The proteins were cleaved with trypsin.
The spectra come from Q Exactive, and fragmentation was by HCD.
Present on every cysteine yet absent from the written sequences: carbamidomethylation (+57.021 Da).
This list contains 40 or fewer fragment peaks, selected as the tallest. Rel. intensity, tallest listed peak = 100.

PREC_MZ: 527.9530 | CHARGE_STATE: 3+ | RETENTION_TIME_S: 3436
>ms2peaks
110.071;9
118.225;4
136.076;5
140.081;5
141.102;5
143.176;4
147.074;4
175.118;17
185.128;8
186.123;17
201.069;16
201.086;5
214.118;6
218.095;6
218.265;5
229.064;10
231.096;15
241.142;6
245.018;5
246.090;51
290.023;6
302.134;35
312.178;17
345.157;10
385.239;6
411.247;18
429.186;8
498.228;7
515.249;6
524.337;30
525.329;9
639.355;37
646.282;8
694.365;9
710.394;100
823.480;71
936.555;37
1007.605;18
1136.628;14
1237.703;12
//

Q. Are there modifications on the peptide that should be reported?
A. No modifications to list.

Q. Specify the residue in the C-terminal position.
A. Arginine, symbol R.

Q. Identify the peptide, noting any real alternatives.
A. {"MNVTEALIADIVHR": "secure, 99%"}

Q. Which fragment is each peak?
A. 175.118 is y1, 312.178 is y2, 411.247 is y3, 524.337 is y4, 639.355 is y5, 710.394 is y6, 823.480 is y7, 936.555 is y8, 1007.605 is y9, 1136.628 is y10, 1237.703 is y11, 246.090 is b2, 345.157 is b3, 646.282 is b6, 229.064 is b2-NH3, 429.186 is b4-NH3, 218.095 is a2, 185.128 is AL internal, 186.123 is NV-CO internal, 201.086 is EA internal, 214.118 is NV internal, 231.096 is TE internal, 302.134 is TEA internal, 110.071 is H immonium

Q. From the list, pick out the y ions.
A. y1, y2, y3, y4, y5, y6, y7, y8, y9, y10 and y11.

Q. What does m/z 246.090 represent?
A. That's b2 at m/z 246.090, in other words the first 2 residues (MN), charge 1+.

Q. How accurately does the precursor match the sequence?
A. Theory gives m/z 527.9521; the error is then +1.7 ppm.

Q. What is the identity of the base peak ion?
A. The ion y6 gives the peak at m/z 710.394; it corresponds to the last 6 residues (ADIVHR), charge 1+.